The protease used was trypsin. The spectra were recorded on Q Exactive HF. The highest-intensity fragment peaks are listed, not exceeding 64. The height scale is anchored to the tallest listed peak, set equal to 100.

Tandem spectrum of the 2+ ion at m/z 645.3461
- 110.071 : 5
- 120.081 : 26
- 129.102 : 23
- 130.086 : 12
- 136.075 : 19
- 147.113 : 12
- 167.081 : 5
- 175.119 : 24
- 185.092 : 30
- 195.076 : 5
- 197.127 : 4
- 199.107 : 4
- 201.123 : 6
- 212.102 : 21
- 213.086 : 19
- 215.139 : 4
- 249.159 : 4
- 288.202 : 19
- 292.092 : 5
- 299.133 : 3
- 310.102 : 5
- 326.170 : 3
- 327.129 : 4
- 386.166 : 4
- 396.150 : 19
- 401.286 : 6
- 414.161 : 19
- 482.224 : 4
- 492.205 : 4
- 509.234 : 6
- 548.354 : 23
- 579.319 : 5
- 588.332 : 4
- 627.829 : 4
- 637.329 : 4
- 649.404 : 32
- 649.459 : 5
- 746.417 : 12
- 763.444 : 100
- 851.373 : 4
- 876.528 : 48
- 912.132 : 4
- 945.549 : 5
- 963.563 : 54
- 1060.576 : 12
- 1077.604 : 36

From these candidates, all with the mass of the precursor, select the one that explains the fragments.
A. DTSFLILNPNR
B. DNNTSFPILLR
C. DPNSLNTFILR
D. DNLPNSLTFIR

It is C, DPNSLNTFILR. b and y ions with a match: 1 for A, 3 for B, 12 for C and 3 for D.

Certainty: very high
Explained peaks: 120.08 (immonium F), 175.12 (y1), 185.09 (a2), 195.08 (b2-H2O), 201.12 (internal-SL), 212.10 (internal-PN), 213.09 (b2), 288.20 (y2), 299.13 (a3), 310.10 (b3-NH3), 327.13 (b3), 386.17 (a4), 396.15 (b4-H2O), 401.29 (y3), 414.16 (b4), 509.23 (b5-H2O), 548.35 (y4), 579.32 (y10-NH3++), 649.40 (y5), 746.42 (y6-NH3), 763.44 (y6), 876.53 (y7), 945.55 (y8-H2O), 963.56 (y8), 1060.58 (y9-NH3), 1077.60 (y9)